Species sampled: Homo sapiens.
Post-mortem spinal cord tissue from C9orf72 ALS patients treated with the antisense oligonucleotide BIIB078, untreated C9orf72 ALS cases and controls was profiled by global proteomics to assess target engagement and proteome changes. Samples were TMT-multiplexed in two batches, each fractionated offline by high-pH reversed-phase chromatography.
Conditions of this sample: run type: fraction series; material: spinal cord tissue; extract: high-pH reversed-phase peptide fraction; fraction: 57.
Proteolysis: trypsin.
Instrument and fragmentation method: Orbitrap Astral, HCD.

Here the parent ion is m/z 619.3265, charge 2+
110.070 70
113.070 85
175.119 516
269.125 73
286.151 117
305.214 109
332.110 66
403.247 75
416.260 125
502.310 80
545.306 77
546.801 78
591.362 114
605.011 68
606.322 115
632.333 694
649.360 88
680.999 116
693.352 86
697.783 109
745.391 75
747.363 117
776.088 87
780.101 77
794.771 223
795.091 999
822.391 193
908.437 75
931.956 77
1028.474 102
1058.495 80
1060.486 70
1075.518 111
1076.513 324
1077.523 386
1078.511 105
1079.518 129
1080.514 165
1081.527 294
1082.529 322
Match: (+304.21)-WDSELQR
Assignment confidence: 99%
Next best: nothing close
PTMs: a TMTpro tag on the N-terminus; Elemental formula: C48[13C]7H85N13[15N]2O17; Monoisotopic mass: 1236.6423 Da; Backbone bonds with an ion: 5 of 6; Species: Homo sapiens; Stretches of unproven order: L5-Q6
Fragment annotation: y1 (175.119), y2-NH3 (286.151), tag ion (305.214), internal DSE (332.110), y3 (416.260), y4 (545.306), b2 (606.322), y5 (632.333), b3 (693.352), y6 (747.363), b4 (822.391)